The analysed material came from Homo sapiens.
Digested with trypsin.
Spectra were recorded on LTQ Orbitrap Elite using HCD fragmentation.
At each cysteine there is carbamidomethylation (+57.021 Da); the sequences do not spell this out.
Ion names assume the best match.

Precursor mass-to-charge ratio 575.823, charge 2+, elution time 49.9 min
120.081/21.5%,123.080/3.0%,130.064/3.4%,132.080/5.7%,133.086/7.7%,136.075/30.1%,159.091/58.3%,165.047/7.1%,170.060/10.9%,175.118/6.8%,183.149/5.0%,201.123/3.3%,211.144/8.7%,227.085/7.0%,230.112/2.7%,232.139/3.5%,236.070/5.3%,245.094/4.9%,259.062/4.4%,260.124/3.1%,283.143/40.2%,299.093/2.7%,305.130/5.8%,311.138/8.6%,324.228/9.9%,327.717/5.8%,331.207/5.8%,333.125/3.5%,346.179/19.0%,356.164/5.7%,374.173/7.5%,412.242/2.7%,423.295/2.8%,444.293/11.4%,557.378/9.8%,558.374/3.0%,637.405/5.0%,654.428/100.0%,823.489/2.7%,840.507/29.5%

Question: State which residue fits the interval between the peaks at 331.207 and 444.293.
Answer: Observed 113.086, residue mass 113.084, matched to leucine or isoleucine (L/I).

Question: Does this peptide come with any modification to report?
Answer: None.

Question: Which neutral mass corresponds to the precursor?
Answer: Using (m/z − 1.00728) × 2, the mass is 1149.631 Da.

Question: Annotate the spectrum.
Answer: 175.12: y1; 232.14: y2; 331.21: y3; 444.29: y4; 557.38: y5; 654.43: y6; 327.72: y6++; 840.51: y7; 311.14: b2; 637.41: y6-NH3; 412.24: y7-NH3++; 283.14: a2; 183.15: int. PL-CO; 211.14: int. PL; 324.23: int. PLL; 423.30: int. PLLV; 120.08: Imm-F; 136.08: Imm-Y; 159.09: Imm-W

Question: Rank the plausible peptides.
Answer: YFWPLLVGR
Match probability: 99%
Other contenders: none

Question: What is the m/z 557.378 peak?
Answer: The peak at m/z 557.378 is y5: the last 5 residues (LLVGR), charge 1+.

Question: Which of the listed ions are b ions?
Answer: b2.

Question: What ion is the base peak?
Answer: Peak at m/z 654.428, assigned y6: the last 6 residues (PLLVGR), charge 1+.